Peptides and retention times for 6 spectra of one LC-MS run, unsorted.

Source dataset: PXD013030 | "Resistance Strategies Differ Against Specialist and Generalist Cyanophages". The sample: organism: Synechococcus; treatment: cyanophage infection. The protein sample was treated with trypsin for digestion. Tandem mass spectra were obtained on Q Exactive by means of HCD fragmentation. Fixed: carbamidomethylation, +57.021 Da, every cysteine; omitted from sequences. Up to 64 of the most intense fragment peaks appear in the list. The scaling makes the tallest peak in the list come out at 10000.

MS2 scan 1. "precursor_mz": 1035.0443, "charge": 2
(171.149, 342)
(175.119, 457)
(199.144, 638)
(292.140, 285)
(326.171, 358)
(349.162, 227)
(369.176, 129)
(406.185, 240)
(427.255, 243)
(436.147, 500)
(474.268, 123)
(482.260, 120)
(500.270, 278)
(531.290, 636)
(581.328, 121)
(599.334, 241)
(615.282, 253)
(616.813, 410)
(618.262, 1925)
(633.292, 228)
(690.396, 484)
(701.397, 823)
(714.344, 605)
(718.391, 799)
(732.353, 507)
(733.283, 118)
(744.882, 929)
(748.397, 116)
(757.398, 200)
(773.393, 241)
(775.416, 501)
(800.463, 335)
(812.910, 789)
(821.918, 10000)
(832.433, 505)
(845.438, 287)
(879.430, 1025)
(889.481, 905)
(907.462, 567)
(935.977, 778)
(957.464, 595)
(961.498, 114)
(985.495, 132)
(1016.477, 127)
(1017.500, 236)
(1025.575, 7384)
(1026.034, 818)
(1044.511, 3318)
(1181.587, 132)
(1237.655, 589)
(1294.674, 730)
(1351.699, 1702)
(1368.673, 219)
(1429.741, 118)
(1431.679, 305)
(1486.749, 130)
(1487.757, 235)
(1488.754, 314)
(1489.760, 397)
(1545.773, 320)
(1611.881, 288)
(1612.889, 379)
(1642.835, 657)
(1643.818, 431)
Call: VVIDPGHGGPDPGAVGIGGLRE
Probability correct: 99%
Peaks accounted for:
y4 474.268
y5 +G 531.290
y7 +GI 701.397
y8 +V 800.463
y11 +PGA 1025.575
y13 +PD 1237.655
y14 +G 1294.674
y15 +G 1351.699
y16 +H 1488.754
y16(2+) 744.882
y17 +G 1545.773
y17(2+) 773.393
y18 +P 1642.835
y18(2+) 821.918
y19(2+) +D 879.430
y20(2+) +I 935.977
b2 +VV 199.144
b4 +ID 427.255
b6 +PG 581.328
b7 +H 718.391
b8 +G 775.416
b9 +G 832.433
b11 +PD 1044.511
y18-18(2+) 812.910
b8-18 757.398
a2 171.149
a7 690.396
parent-18(2+) 1026.034
PGH internal 292.140
IDP internal 326.171
PGHG internal 349.162
PGHGG internal 406.185
y16 isotope 1489.760
Eluted at 149.8 min

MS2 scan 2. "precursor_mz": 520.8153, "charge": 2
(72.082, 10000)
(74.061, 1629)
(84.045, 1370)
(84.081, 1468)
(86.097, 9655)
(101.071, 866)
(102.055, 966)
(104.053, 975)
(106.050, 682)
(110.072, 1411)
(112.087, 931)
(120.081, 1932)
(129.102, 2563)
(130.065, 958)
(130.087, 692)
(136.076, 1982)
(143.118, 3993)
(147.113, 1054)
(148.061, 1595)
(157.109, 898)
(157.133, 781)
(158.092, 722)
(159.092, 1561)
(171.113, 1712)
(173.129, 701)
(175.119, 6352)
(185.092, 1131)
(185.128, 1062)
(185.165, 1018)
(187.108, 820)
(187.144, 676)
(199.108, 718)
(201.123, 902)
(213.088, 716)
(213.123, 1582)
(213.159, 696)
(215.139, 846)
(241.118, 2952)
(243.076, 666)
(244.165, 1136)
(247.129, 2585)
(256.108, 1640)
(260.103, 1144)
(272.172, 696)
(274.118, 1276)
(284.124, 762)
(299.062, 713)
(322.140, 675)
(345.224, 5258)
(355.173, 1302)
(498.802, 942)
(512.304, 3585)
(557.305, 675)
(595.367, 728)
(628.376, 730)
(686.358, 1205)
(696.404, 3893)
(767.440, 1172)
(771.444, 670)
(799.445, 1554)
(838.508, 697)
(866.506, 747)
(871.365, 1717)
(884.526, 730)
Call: RLTIPDAVR
Probability correct: 99%
Peaks accounted for:
y1 +R 175.119
y3 +AV 345.224
y5 +PD 557.305
y7 +TI 771.444
y8 +L 884.526
b6 696.404
b7 +A 767.440
b8 +V 866.506
y1-18 157.109
y1-17 158.092
parent-17(2+) 512.304
AV-28 internal 143.118
AV internal 171.113
PD-28 internal 185.092
LT-28 internal 187.144
PD internal 213.088
LT internal 215.139
PDA internal 284.124
immonium V 72.082
immonium T 74.061
immonium L/I 86.097
immonium R-17 112.087
Eluted at 109.5 min

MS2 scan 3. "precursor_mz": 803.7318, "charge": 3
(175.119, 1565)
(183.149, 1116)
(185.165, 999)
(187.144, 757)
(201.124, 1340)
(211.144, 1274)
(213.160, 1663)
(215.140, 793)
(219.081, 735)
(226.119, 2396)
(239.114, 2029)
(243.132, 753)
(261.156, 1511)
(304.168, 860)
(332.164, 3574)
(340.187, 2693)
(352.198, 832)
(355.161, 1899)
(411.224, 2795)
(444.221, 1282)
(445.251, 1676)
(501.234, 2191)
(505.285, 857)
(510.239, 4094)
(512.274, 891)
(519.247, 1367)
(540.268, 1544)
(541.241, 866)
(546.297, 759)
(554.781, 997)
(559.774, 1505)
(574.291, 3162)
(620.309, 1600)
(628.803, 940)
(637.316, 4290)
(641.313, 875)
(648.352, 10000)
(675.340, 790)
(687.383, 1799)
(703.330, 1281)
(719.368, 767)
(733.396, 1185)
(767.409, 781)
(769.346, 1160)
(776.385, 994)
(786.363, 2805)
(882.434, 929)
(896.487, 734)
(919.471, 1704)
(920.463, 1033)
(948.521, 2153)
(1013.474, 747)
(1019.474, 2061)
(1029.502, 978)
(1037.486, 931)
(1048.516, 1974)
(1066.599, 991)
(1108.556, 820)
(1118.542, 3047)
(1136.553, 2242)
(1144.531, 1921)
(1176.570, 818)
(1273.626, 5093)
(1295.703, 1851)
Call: THLVMHGSSSVPQEWLDMINK
Probability correct: 99%
Peaks accounted for:
y2 +NK 261.156
y4 +MI 505.285
y5 +D 620.309
y6 +L 733.396
y7 +W 919.471
y8 +E 1048.516
y9 +Q 1176.570
y10 +P 1273.626
y10(2+) 637.316
y18(2+) 1029.502
b2 +TH 239.114
b3 +L 352.198
b6 +VMH 719.368
b7 +G 776.385
b10 +SSS 1037.486
b10(2+) 519.247
b11 +V 1136.553
y10-17(2+) 628.803
b10-18 1019.474
b10-18(2+) 510.239
b11-18 1118.542
b11-18(2+) 559.774
a11 1108.556
PQE internal 355.161
PQEW internal 541.241
Eluted at 183.2 min

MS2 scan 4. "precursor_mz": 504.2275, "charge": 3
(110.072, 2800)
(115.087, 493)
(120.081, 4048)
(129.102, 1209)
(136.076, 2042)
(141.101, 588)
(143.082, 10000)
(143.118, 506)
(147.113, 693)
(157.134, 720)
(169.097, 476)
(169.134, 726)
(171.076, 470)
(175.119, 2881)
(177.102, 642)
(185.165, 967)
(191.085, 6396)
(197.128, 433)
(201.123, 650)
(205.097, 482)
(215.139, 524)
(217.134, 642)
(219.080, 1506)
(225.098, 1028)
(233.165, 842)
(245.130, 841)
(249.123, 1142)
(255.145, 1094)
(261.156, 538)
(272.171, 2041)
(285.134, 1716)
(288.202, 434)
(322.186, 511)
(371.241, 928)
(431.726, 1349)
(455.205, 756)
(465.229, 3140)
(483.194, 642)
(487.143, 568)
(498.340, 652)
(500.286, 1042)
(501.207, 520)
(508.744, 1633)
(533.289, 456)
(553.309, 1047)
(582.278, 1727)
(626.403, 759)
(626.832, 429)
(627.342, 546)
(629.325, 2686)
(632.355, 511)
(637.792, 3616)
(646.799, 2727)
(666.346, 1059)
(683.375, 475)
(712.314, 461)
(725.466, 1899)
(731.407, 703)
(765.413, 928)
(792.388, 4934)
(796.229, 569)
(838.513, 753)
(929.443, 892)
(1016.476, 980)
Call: SMEFSHYEEVPR
Probability correct: 99%
Peaks accounted for:
y1 +R 175.119
y2 +P 272.171
y3 +V 371.241
y4 +E 500.286
y5 +E 629.325
y6 +Y 792.388
y7 +H 929.443
y7(2+) 465.229
y8 +S 1016.476
y8(2+) 508.744
y9(2+) +F 582.278
y10(2+) +E 646.799
y11(2+) +M 712.314
b2 +SM 219.080
y2-17 255.145
y10-18(2+) 637.792
a2 191.085
VP-28 internal 169.134
VP internal 197.128
SH internal 225.098
EFSH internal 501.207
immonium H 110.072
immonium F 120.081
immonium Y 136.076
Eluted at 121.8 min

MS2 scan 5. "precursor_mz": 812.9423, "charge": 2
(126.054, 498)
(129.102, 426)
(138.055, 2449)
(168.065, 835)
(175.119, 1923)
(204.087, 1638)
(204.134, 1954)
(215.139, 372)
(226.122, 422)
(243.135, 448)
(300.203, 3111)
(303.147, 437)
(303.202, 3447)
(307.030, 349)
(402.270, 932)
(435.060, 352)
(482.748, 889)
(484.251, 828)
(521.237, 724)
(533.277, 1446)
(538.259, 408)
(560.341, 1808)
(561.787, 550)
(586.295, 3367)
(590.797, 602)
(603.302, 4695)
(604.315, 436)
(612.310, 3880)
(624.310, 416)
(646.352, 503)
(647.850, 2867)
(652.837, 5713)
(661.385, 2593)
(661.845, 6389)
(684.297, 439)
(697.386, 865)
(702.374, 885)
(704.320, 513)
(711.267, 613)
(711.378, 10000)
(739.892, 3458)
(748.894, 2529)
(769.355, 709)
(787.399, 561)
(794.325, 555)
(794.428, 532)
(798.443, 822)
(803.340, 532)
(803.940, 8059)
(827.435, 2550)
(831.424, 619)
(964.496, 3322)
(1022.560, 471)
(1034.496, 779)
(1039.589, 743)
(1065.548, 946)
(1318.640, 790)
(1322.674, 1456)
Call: RLSGGDQLHTGTVVGK
Probability correct: 99%
Peaks accounted for:
y2 +GK 204.134
y3 +V 303.202
y4 +V 402.270
y6 +GT 560.341
y7 +T 661.385
y8 +H 798.443
y10 +QL 1039.589
b6 586.295
b8 +QL 827.435
b9 +H 964.496
b9(2+) 482.748
b10 +T 1065.548
b10(2+) 533.277
b11(2+) +G 561.787
b12(2+) +T 612.310
b13 +V 1322.674
b13(2+) 661.845
b14(2+) +V 711.378
b15(2+) +G 739.892
y1-18 129.102
y10-17 1022.560
b12-18(2+) 603.302
b13-18(2+) 652.837
b14-18(2+) 702.374
parent-18(2+) 803.940
Eluted at 77.1 min

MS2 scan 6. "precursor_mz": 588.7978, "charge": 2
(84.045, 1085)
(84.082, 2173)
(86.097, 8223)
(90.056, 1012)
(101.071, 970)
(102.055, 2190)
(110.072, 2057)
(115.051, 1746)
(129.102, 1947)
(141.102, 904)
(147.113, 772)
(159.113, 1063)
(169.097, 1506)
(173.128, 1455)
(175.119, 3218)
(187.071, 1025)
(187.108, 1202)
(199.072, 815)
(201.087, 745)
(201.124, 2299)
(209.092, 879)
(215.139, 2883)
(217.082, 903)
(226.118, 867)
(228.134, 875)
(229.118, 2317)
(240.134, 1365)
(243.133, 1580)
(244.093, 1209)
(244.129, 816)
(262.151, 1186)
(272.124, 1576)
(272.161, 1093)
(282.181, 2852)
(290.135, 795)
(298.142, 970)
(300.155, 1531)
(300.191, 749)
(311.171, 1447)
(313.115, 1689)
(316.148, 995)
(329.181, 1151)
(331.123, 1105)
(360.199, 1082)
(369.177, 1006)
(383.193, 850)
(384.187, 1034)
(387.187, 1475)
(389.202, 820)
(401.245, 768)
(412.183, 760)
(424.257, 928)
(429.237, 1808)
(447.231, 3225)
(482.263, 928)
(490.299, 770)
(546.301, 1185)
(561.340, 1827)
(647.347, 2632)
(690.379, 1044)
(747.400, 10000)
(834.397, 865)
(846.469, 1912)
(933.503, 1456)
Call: GGESVGQ(deam)ATLTR
Probability correct: 99%
Peaks accounted for:
y1 +R 175.119
y4 +TLT 490.299
y5 +A 561.340
y6 +Q(deam) 690.379
y7 +G 747.400
y8 +V 846.469
y9 +S 933.503
b2 +GG 115.051
b3 +E 244.093
b4 +S 331.123
b4-18 313.115
b5-18 412.183
SVG-18 internal 226.118
SVG internal 244.129
ESV-18 internal 298.142
ESV internal 316.148
immonium E-18 84.045
immonium L/I 86.097
immonium E 102.055
Eluted at 89.1 min